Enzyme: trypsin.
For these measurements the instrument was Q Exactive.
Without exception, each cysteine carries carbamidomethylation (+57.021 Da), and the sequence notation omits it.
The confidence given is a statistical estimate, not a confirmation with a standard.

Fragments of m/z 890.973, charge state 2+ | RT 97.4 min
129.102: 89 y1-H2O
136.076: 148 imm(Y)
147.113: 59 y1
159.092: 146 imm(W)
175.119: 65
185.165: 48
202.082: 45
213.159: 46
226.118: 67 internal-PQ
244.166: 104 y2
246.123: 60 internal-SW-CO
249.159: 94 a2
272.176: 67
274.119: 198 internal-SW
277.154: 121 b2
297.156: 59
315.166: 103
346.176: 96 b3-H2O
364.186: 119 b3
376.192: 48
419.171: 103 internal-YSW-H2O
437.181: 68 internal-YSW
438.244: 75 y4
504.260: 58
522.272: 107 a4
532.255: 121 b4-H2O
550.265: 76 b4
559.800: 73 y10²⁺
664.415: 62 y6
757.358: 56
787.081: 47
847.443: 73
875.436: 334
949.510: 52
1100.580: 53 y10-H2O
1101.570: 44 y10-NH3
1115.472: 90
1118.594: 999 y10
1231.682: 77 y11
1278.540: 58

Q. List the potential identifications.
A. IYSWIPQNDLLGHPK
Estimated confidence: 99%